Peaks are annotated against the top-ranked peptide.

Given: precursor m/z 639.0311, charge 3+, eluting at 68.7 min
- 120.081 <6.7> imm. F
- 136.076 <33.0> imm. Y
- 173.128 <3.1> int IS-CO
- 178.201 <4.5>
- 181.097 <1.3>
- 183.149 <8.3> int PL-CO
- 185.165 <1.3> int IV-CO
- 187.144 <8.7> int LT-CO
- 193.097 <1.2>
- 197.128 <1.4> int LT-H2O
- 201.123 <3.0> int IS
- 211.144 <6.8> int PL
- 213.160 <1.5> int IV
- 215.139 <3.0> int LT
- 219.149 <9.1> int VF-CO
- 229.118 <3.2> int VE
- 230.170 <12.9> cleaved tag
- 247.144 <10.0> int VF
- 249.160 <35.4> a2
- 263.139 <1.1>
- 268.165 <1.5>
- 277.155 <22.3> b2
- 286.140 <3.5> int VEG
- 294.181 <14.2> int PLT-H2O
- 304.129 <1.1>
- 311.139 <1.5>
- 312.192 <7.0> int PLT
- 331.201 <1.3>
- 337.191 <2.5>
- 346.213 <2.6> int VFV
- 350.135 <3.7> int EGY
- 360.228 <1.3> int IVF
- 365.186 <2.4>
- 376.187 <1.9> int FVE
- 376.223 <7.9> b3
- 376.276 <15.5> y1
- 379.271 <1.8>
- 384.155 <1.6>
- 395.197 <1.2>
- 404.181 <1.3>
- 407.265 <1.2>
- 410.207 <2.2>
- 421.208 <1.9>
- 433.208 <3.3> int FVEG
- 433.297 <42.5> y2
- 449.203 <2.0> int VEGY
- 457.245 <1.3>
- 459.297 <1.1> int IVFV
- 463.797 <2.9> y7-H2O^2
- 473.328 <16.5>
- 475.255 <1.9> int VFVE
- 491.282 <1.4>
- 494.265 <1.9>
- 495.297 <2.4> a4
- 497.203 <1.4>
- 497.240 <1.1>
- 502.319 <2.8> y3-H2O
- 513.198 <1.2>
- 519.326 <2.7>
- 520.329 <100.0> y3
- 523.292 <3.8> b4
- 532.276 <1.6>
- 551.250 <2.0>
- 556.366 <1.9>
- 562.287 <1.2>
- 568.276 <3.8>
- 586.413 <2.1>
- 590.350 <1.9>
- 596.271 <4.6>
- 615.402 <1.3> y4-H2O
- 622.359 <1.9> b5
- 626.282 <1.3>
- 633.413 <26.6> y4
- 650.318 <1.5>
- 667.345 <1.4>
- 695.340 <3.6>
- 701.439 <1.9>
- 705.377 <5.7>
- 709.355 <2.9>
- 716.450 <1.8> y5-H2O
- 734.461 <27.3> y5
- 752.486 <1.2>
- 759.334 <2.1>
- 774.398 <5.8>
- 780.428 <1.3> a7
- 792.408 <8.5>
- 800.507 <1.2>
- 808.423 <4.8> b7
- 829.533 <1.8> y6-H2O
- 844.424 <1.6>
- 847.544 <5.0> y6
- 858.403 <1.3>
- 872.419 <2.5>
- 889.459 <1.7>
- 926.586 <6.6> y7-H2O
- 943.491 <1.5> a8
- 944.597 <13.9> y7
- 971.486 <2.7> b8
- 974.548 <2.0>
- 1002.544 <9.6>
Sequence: YIVFVEGYPLTISGK(tmt)
P(correct): 0.99
Not ruled out: none
Chemical formula: C90[13C]4H144N17[15N]O24; Theoretical neutral mass: 1914.0705 Da; Mass error: +0.5 ppm; Matched intensity: 79%; Cleavages seen: 12 of 14; Protein's organism: Mus musculus

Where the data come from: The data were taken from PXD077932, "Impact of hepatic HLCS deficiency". The specimen is from Mus musculus. Sample conditions: run type: fraction series; material: liver; genotype: Hlcs floxed; time: 24 h fasted; tmt mix: eGFP-injected control and iCre-injected Hlcs liver knockout; fraction: 9. Protein cleavage by trypsin. Tandem mass spectra were obtained on Orbitrap Fusion Lumos by means of HCD fragmentation.